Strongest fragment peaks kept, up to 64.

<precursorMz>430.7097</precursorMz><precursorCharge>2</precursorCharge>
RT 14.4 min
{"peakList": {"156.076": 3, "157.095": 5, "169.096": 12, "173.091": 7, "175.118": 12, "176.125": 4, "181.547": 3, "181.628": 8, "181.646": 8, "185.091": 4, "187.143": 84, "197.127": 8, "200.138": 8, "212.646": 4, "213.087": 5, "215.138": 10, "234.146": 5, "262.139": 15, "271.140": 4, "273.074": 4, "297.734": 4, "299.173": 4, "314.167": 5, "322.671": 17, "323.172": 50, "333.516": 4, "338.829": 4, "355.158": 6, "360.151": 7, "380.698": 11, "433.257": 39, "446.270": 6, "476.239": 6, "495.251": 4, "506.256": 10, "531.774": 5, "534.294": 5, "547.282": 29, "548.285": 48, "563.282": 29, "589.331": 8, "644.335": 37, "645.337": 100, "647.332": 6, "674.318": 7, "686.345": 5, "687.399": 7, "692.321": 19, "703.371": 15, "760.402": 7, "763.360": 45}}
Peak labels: y2 +DK = 262.139, y4 +PF = 506.256, y5 +G = 563.282, y6 +E = 692.321, y7 +A = 763.360, b2 +PA = 169.096, b4 +EG = 355.158, y6-18 = 674.318
Proposed peptide: PAEGPFDK, confident
Modified residues: none | Theoretical neutral mass: 859.4076 Da | Precursor error: -3.2 ppm | Share of listed intensity explained: 19% | Bonds covered: 5 of 7 | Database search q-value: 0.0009 | Source protein: Vacuolar aminopeptidase 1 (APE1, P14904) | Protein's organism: Saccharomyces cerevisiae | Residues the ladder does not order: P5-F6, D7-K8

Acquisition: Origin (species): Saccharomyces cerevisiae. Sample details: strain: BY4741; material: isolated vacuoles; genotype: wild type; time: stationary phase. Digestion protease: trypsin. Instrument: Orbitrap Eclipse (fragmentation by HCD).